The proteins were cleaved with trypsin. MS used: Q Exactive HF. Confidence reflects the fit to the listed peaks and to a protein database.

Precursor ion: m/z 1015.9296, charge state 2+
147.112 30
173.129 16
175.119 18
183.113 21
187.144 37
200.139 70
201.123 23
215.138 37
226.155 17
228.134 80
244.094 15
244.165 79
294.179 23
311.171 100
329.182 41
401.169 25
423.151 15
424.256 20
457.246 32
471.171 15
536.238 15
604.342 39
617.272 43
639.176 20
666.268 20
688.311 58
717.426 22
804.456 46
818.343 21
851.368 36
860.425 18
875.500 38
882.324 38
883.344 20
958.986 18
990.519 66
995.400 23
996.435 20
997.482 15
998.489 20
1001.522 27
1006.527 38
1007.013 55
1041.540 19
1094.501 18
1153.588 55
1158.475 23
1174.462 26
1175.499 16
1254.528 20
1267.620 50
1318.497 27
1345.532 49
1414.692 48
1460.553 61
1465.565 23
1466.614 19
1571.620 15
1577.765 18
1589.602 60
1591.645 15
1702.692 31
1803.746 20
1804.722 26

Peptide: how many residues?
16 residues long.

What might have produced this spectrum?
NLTLEDGNC[+57.0215]YYAC[+57.0215]YFK (high)

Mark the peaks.
147.112 = y1, 200.139 = a2, 228.134 = b2, 294.179 = y2, 311.171 = b3-H2O, 329.182 = b3, 424.256 = b4-H2O, 457.246 = y3, 471.171 = int C[+57.0215]YF, 617.272 = y4, 688.311 = y5, 851.368 = y6, 1174.462 = y8, 1345.532 = y10, 1460.553 = y11, 1589.602 = y12, 1702.692 = y13, 1803.746 = y14
Likely interfering peptide: VGGNKQFEM[+15.9949]M[+15.9949]ADQYFNYDASITASLGR [z=3] - 175.119 = y1, 604.342 = y6, 717.426 = y7, 804.456 = y8, 860.425 = b8, 990.519 = y10, 1153.588 = y11, 1267.620 = y12, 1414.692 = y13, 1577.765 = y14